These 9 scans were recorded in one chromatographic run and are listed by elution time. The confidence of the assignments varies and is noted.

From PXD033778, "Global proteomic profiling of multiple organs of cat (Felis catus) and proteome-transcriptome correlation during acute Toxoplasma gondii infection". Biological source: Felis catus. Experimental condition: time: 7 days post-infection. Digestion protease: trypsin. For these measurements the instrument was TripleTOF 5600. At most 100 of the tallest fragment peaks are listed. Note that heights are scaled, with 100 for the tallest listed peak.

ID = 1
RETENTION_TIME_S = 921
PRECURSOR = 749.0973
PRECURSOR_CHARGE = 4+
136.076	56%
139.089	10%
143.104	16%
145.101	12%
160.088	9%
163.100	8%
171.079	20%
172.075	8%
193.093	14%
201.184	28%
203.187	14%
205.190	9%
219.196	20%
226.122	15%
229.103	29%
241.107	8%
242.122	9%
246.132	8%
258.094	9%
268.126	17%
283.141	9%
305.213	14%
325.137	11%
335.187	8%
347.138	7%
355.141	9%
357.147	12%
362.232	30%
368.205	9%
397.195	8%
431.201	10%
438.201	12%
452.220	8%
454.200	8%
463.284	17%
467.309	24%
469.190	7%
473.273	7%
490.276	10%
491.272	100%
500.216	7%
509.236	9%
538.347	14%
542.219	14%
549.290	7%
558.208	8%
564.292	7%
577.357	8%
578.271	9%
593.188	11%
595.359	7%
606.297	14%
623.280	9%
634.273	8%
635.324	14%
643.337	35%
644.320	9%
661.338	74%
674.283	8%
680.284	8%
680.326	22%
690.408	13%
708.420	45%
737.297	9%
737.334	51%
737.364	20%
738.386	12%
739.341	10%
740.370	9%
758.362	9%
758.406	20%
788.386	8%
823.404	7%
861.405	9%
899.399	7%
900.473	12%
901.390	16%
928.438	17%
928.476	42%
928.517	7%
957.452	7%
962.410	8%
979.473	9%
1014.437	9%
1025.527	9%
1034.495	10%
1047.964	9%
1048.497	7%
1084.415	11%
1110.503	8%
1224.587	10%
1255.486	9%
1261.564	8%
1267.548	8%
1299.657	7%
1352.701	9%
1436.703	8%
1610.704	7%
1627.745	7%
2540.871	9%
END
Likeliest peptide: not identified

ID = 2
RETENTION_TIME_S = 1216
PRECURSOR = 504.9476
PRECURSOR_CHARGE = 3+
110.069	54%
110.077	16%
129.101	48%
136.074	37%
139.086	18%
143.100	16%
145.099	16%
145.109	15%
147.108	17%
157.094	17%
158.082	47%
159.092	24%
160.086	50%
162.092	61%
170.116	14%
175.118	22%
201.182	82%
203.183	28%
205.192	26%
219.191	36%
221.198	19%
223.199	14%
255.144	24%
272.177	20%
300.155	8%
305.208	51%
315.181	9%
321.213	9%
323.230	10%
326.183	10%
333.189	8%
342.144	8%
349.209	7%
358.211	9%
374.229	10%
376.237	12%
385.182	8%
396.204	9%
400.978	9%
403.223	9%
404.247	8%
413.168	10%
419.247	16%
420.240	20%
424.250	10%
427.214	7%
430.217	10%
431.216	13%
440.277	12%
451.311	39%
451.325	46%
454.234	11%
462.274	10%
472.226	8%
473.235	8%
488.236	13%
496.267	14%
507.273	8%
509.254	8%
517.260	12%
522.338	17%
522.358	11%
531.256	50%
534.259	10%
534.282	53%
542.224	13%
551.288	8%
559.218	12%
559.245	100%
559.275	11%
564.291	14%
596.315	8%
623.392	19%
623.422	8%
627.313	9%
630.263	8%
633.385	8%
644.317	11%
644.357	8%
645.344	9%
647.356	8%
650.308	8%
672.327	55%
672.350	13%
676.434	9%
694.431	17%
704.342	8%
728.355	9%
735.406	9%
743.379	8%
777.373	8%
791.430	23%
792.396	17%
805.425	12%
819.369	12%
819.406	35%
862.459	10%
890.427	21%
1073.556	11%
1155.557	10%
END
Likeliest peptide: unassigned

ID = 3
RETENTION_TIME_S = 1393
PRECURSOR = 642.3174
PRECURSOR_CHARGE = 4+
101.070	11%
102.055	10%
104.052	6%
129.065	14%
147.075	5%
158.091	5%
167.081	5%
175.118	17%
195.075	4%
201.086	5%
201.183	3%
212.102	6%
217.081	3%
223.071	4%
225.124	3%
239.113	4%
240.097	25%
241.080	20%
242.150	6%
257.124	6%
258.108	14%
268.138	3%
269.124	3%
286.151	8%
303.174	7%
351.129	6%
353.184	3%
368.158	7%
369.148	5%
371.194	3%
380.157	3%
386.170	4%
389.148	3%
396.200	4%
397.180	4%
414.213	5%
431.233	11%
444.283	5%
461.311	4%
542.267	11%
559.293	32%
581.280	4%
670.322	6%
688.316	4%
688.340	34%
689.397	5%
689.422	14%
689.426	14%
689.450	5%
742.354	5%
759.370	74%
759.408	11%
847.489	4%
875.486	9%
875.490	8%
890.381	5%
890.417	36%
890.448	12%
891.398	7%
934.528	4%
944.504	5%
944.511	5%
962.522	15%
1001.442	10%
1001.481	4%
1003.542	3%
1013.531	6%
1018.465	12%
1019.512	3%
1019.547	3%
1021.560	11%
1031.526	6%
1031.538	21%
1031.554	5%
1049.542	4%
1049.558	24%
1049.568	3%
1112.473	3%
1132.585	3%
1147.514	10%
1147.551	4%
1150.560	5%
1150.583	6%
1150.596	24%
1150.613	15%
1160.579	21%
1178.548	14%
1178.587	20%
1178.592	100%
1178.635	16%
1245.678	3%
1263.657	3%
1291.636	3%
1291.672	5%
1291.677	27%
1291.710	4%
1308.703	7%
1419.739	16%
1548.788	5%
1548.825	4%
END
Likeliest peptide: (itraq8)-RLDGESSELQEQMAEQQQR [99%]
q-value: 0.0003
From protein: Myosin heavy chain 14 (MYH14, A0ABI8A7B1)
Residues whose order the peaks leave open: L2-D3, G4-E5
Interpreted peaks:
175.118: y1
303.174: y2
431.233: y3
559.293: y4
688.340: y5
759.370: y6
890.417: y7
1018.465: y8
1147.514: y9
461.311: b1
689.426: b3
875.490: b5
962.522: b6
1049.558: b7
1178.592: b8
1291.677: b9
1419.739: b10
1548.788: b11
158.091: y1-NH3
286.151: y2-NH3
414.213: y3-NH3
542.267: y4-NH3
670.322: y5-H2O
742.354: y6-NH3
1001.442: y8-NH3
944.511: b6-H2O
1031.538: b7-H2O
1160.579: b8-H2O
581.280: b8-NH3(2+)
847.489: a5
934.528: a6
1021.560: a7
1150.596: a8
201.086: AE internal
217.081: ES internal
240.097: QE-H2O internal
242.150: LQ internal
257.124: QQ internal
258.108: QE internal
353.184: ELQ-H2O internal
371.194: ELQ internal
389.148: EQM internal
101.070: Q immonium
102.055: E immonium
104.052: M immonium

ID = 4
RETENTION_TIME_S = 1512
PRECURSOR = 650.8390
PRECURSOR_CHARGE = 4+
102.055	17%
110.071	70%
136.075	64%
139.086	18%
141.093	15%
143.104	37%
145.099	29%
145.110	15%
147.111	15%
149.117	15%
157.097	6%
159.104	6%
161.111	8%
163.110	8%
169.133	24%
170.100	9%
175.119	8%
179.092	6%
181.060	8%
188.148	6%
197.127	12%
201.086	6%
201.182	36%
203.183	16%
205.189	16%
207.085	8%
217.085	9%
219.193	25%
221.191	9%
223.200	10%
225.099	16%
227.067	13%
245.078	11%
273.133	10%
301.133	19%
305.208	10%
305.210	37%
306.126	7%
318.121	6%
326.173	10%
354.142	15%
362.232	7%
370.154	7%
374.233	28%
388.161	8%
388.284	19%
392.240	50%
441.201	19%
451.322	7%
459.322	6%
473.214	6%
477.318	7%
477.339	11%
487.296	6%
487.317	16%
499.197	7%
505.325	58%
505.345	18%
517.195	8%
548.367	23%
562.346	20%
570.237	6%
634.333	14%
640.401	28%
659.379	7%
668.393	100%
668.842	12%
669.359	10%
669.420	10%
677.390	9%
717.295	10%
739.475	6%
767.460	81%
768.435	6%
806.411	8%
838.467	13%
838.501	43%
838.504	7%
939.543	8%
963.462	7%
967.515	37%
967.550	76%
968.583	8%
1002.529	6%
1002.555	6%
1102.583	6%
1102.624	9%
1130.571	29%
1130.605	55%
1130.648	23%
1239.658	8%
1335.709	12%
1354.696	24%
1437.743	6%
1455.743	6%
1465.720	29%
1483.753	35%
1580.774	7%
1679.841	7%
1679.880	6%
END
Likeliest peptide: (itraq8)-SLYVAEYHSEPVEDEK(itraq8)P [99%]
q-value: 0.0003
From protein: RNA helicase (DDX6, A0ABI7XQP8)
Residues whose order the peaks leave open: E13-E15, K16-P17
Interpreted peaks:
548.367: y2
392.240: b1
505.325: b2
668.393: b3
767.460: b4
838.501: b5
967.550: b6
1130.605: b7
634.333: b8(2+)
1354.696: b9
1483.753: b10
1580.774: b11
1679.841: b12
1002.529: y6-H2O
487.317: b2-H2O
668.842: b9-H2O(2+)
1465.720: b10-H2O
477.339: a2
640.401: a3
939.543: a6
1455.743: a10
169.133: PV-CO internal
197.127: PV internal
201.086: AE internal
225.099: HS internal
227.067: ED-H2O internal
245.078: ED internal
326.173: EPV internal
354.142: HSE internal
370.154: YHS-H2O internal
388.161: YHS internal
441.201: PVED internal
562.346: EK(itraq8) internal
570.237: PVEDE internal
102.055: E immonium
110.071: H immonium
136.075: Y immonium
305.210: whole tag

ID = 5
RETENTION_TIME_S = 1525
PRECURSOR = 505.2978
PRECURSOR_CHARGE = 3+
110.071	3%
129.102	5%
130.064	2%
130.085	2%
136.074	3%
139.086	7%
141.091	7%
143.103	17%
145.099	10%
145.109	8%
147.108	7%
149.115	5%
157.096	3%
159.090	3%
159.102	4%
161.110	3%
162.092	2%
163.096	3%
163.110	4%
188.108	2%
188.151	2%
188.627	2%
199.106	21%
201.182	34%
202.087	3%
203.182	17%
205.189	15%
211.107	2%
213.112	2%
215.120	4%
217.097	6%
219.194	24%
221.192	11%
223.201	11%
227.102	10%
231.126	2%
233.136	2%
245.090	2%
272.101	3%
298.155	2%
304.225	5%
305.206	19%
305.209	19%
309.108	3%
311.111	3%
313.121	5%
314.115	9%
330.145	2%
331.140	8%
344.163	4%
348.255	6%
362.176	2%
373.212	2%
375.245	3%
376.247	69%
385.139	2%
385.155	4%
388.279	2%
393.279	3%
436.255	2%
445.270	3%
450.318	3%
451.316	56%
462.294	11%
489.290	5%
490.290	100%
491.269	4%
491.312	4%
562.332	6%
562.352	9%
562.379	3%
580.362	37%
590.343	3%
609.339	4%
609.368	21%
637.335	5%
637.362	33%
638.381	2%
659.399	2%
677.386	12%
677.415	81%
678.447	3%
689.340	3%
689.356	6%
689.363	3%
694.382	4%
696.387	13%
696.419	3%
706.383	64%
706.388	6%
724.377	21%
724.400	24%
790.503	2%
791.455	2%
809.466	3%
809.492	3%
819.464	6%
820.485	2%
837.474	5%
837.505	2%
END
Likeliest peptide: (itraq8)-ANFSLPEK(itraq8) [99%]
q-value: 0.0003
From protein: Uncharacterized protein (HNRNPUL2, A0ABI7YLJ9)
Residues whose order the peaks leave open: none
Interpreted peaks:
451.316: y1
580.362: y2
677.415: y3
790.503: y4
376.247: b1
490.290: b2
637.362: b3
724.400: b4
837.474: b5
562.352: y2-H2O
659.399: y3-H2O
706.383: b4-H2O
819.464: b5-H2O
348.255: a1
462.294: a2
609.368: a3
199.106: PE-CO internal
227.102: PE internal

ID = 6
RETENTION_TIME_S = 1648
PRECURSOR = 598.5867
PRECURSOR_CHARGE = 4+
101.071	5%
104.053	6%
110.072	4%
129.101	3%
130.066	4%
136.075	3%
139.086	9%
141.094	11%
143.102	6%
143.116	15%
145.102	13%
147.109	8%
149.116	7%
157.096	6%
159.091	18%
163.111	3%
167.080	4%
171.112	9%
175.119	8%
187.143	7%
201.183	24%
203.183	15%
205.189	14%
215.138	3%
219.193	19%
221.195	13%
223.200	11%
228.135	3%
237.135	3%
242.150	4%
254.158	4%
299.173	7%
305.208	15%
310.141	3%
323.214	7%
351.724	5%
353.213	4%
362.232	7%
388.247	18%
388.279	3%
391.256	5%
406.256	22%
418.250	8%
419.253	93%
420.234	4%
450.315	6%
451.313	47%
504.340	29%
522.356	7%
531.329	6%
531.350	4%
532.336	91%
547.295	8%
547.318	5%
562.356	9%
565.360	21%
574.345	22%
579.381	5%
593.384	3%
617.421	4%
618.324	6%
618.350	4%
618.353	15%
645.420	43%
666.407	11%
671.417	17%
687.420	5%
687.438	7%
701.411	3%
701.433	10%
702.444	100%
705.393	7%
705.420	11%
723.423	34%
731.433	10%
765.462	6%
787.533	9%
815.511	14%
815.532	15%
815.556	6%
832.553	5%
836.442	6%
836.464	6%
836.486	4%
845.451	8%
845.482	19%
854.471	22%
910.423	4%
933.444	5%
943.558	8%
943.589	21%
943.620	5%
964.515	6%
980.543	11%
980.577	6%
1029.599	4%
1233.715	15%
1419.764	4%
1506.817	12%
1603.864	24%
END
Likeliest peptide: (itraq8)-TPALTPSGEPRPPDVGQVLR [90%]
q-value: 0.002
From protein: PTPRF interacting protein alpha 3 (PPFIA3, A0ABI7YC53)
Residues whose order the peaks leave open: P2-A3, P10-R11, P12-D14, V15-L19
Interpreted peaks:
175.119: y1
671.417: y6
980.543: y9
1233.715: y11
1419.764: y13
1506.817: y14
1603.864: y15
406.256: b1
574.345: b3
687.438: b4
1029.599: b8
101.071: Q immonium

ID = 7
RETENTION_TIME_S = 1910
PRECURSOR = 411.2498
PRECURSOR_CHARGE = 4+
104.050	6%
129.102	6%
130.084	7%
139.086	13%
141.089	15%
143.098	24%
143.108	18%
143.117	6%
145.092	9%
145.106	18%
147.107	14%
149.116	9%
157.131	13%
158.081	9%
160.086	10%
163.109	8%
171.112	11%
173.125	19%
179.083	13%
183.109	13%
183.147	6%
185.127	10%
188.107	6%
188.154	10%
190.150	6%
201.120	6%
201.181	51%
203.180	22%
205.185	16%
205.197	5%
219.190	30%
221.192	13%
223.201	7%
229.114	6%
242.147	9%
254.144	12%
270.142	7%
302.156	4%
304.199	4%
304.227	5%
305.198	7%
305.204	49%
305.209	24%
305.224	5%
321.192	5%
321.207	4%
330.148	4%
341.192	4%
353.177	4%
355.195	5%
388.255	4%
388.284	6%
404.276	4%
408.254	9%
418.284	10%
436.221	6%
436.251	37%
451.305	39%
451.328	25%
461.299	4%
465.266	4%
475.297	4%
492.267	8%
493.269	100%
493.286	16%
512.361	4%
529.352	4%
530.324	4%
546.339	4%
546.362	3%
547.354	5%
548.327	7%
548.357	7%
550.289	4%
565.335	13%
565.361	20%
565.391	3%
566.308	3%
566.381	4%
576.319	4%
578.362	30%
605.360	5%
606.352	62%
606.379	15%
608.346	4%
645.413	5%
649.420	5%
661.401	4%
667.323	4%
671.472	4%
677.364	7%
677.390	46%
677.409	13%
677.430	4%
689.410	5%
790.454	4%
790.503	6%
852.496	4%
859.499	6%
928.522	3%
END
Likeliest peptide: (itraq8)-MGLALSSLNK(itraq8) [99%]
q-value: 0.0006
From protein: Small glutamine-rich tetratricopeptide repeat-containing protein alpha (SGTA, M3WN94)
Residues whose order the peaks leave open: S6-L8
Interpreted peaks:
451.305: y1
565.361: y2
852.496: y5
436.251: b1
493.269: b2
606.352: b3
677.390: b4
548.327: y2-NH3
661.401: y3-NH3
859.499: b6-H2O
408.254: a1
465.266: a2
578.362: a3
242.147: GLA internal
104.050: M immonium
305.209: whole tag

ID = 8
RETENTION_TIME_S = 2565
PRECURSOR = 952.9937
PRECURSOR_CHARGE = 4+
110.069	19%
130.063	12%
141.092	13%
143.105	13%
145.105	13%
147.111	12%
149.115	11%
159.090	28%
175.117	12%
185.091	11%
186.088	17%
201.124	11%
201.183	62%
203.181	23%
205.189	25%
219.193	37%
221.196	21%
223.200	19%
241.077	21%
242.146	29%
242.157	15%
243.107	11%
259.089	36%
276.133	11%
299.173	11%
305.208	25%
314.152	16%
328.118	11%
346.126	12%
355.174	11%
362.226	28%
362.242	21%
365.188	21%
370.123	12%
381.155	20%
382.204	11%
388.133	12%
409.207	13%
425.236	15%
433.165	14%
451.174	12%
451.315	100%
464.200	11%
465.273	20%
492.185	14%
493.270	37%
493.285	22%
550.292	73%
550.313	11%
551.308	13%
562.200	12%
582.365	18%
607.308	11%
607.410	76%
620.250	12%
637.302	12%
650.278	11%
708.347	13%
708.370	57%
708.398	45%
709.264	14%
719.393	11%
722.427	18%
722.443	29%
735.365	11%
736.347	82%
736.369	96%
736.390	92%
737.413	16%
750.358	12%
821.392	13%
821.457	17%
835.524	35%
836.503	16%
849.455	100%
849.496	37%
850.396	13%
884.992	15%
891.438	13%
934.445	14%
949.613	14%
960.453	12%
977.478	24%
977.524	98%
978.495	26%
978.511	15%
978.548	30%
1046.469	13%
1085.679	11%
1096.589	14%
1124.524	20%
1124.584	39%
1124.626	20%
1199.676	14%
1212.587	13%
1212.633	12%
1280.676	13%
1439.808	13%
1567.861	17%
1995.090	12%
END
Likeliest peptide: (itraq8)-GMGWIQFSSEEELQNALQQENHIIDGVK(itraq8) [90%]
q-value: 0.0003
From protein: SRA stem-loop interacting RNA binding protein (SLIRP, A0ABI7XXB9)
Residues whose order the peaks leave open: S8-N15, A16-E20, H22-I23, G26-V27
Interpreted peaks:
451.315: y1
607.410: y3
722.427: y4
835.524: y5
1085.679: y7
1199.676: y8
884.992: y13(2+)
362.226: b1
493.270: b2
550.292: b3
736.369: b4
849.455: b5
977.524: b6
1124.584: b7
1567.861: y11-NH3
465.273: a2
821.457: a5
1096.589: a7
365.188: NHI internal
370.123: EEE-H2O internal
388.133: EEE internal
110.069: H immonium
159.090: W immonium

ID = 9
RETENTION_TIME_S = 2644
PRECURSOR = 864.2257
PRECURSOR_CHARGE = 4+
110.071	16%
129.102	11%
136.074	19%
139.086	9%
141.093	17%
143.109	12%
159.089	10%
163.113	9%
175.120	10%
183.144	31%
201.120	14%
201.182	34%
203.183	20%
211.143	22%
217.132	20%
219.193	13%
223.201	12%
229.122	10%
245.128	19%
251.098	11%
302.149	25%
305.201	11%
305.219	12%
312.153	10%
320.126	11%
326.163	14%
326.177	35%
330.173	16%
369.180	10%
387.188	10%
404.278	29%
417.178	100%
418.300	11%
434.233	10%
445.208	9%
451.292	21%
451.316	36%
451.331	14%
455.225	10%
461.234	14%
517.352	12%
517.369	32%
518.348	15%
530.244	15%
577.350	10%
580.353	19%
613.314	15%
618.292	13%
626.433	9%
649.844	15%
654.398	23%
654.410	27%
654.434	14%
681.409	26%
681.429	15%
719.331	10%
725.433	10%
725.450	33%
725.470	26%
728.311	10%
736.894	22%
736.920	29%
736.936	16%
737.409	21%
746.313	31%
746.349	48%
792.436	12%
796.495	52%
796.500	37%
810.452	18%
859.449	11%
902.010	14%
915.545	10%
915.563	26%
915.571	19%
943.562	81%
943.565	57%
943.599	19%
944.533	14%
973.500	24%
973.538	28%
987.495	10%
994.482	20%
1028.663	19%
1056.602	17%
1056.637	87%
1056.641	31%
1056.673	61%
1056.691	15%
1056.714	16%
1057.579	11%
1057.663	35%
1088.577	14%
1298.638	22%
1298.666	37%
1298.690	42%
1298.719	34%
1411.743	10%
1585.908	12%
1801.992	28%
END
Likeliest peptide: (itraq8)-VLHAAFIPFGDITDIQIPLDYETEK(itraq8) [99%]
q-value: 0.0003
From protein: peptidylprolyl isomerase (PPIE, A0ABI8AIF7)
Residues whose order the peaks leave open: F9-D11, T13-D14, I15-Q16, P18-D20
Interpreted peaks:
451.316: y1
580.353: y2
681.409: y3
810.452: y4
973.500: y5
1298.690: y8
649.844: y8(2+)
1411.743: y9
404.278: b1
517.369: b2
654.434: b3
725.470: b4
796.500: b5
943.565: b6
1056.641: b7
577.350: b8(2+)
736.920: b11(2+)
1585.908: b12
1801.992: b14
792.436: y4-H2O
626.433: a3
915.571: a6
1028.663: a7
302.149: PFG internal
320.126: FGD internal
387.188: GDIT internal
417.178: PFGD internal
110.071: H immonium
136.074: Y immonium